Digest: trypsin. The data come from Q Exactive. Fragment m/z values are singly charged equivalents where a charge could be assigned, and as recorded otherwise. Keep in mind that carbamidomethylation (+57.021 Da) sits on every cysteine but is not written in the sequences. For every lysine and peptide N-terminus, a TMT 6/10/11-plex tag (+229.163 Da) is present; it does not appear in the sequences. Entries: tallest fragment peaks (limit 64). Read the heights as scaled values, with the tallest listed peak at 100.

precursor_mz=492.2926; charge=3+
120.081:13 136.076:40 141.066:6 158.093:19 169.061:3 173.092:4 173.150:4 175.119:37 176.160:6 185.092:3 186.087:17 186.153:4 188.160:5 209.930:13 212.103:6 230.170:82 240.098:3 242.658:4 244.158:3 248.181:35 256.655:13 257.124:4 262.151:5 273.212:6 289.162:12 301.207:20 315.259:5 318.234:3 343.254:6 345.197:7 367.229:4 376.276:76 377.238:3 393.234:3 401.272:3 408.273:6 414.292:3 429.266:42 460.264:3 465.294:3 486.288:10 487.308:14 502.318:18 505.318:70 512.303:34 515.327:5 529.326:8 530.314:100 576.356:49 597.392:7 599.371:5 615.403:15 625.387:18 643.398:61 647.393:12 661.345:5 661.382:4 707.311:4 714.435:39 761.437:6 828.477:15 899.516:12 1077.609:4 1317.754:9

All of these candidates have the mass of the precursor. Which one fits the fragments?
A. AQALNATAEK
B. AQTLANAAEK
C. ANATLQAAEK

Choose B, AQTLANAAEK.

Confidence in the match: 99%
Ion assignments:
376.276 y1
505.318 y2
576.356 y3
647.393 y4
761.437 y5
301.207 b1
429.266 b2
530.314 b3
643.398 b4
714.435 b5
828.477 b6
899.516 b7
487.308 y2-H2O
244.158 y2-H2O++
512.303 b3-H2O
625.387 b4-H2O
273.212 a1
401.272 a2
502.318 a3
615.403 a4
486.288 prec-H2O+++
158.093 internal AN-CO
186.087 internal AN
257.124 internal ANA
230.170 tag ion